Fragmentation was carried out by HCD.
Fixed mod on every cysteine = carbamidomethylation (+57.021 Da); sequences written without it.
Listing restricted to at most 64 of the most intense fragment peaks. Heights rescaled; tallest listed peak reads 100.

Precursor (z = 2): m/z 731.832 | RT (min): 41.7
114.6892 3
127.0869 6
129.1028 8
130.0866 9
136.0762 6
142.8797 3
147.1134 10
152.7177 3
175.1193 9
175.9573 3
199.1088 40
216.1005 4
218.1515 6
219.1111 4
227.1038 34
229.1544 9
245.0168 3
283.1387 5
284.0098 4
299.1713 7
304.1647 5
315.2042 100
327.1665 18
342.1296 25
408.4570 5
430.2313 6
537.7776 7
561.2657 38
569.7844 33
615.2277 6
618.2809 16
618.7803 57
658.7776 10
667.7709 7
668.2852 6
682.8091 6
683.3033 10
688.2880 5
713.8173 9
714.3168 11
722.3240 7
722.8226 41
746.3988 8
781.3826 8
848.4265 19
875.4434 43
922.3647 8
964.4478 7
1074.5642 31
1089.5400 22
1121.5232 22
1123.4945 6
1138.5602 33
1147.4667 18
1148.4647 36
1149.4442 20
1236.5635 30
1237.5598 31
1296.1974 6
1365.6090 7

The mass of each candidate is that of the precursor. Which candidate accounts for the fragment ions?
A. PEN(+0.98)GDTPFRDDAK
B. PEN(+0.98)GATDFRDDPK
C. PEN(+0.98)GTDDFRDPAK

Best fit: C
b and y ions matched in the spectrum: 13 for A, 10 for B and 16 for C.

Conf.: 99%
Marked peaks: y1-H2O (129.1028), y1-NH3 (130.0866), y1 (147.1134), a2 (199.1088), y2 (218.1515), b2 (227.1038), y3 (315.2042), b3 (342.1296), y4 (430.2313), y10^2+ (561.2657), b6 (615.2277), y11^2+ (618.7803), b12^2+ (658.7776), y12^2+ (683.3033), prec-H2O^2+ (722.8226), y7 (848.4265), y10 (1121.5232), b10 (1148.4647), y11 (1236.5635), y11 isotope (1237.5598), y12 (1365.6090)